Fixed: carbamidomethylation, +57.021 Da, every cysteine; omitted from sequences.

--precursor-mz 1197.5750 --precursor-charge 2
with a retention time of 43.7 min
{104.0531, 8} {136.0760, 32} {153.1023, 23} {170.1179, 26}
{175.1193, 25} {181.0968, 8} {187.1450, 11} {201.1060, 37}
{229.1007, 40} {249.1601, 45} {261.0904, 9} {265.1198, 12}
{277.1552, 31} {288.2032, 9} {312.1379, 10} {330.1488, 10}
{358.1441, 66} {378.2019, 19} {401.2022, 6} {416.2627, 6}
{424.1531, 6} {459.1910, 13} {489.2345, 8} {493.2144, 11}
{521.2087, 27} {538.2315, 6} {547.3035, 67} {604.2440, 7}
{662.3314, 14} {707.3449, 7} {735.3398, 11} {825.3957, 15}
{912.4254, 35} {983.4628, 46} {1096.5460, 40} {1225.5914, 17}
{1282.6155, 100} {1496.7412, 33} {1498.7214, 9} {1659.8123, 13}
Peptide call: IYTPMEYK(+86.04)GELASYDMQLR
Confidence: fairly confident, 90%
Lower-ranked matches: none
Molecular formula: C107H164N24O34S2
Calculated mass: 2393.1283 Da
Precursor mass error: +3.0 ppm
Intensity explained: 89%
Source protein: Isocitrate dehydrogenase [NAD] subunit, mitochondrial (Idh3b, Q91VA7)
Protein's organism: Mus musculus
Precursor neutral mass: 2393.135 Da
Residues the ladder does not order: I1-Y2, P4-E6
Assigned peaks: immonium M (104.0531), immonium Y (136.0760), y_1 (175.1193), internal-PM-CO (201.1060), internal-PM (229.1007), a_2 (249.1601), internal-ME (261.0904), internal-YT (265.1198), b_2 (277.1552), y_2 (288.2032), internal-TPM-H2O (312.1379), internal-TPM (330.1488), internal-PME (358.1441), b_3 (378.2019), internal-K(+86.04)GE (401.2022), y_3 (416.2627), internal-MEY (424.1531), internal-TPME (459.1910), internal-YTPM (493.2144), internal-PMEY (521.2087), y_4 (547.3035), y_5 (662.3314), a_6 (707.3449), b_6 (735.3398), y_6 (825.3957), y_7 (912.4254), y_8 (983.4628), y_9 (1096.5460), y_10 (1225.5914), y_11 (1282.6155), y_12 (1496.7412), y_13 (1659.8123)

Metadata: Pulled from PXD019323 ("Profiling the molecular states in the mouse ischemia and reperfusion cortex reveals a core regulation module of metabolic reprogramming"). organism=Mus musculus. Proteolysis: trypsin. Fragment spectra were generated by HCD and measured on Q Exactive Plus.